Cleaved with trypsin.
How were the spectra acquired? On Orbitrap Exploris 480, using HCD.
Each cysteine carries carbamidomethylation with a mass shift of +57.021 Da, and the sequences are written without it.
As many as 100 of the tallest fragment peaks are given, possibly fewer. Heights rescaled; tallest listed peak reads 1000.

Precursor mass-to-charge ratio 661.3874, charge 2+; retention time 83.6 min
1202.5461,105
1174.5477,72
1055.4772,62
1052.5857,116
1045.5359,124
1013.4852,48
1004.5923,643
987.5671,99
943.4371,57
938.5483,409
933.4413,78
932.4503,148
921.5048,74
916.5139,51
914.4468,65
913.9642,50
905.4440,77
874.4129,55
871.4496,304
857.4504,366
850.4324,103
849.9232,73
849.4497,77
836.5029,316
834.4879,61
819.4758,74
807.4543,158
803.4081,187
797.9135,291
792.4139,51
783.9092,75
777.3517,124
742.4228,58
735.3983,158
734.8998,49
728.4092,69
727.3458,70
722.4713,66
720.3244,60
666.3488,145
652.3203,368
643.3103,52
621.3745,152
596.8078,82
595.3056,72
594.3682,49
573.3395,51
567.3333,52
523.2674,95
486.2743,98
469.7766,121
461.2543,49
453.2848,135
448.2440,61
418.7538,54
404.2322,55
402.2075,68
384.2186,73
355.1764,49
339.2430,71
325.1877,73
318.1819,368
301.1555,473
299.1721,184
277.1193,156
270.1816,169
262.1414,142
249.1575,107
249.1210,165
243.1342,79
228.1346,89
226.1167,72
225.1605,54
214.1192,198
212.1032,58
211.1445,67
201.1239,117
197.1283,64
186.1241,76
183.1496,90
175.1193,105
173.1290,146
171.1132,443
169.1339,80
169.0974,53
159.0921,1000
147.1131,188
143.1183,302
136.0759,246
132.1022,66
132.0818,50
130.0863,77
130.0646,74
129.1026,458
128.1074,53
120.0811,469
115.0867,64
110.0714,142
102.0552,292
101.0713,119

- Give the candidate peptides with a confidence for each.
  AVVNPLKNPAWL
Chance of being right: 99%

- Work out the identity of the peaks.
  132.10 (y1); 318.18 (y2); 486.27 (y4); 728.41 (y6); 938.55 (y8); 469.78 (y8^2); 1052.59 (y9); 171.11 (b2); 270.18 (b3); 594.37 (b6); 836.50 (b8); 418.75 (b8^2); 1004.59 (b10); 819.48 (b8-NH3); 987.57 (b10-NH3); 143.12 (a2); 325.19 (int NPL); 355.18 (int PAW); 453.28 (int NPLK); 621.37 (int PLKNPA); 159.09 (W immonium)

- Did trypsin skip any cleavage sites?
  Yes, 1: after K7.

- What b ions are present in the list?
  b2, b3, b6, b8 and b10.

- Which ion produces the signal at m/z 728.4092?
  m/z 728.4092 corresponds to y6, i.e. the last 6 residues (KNPAWL), charge 1+.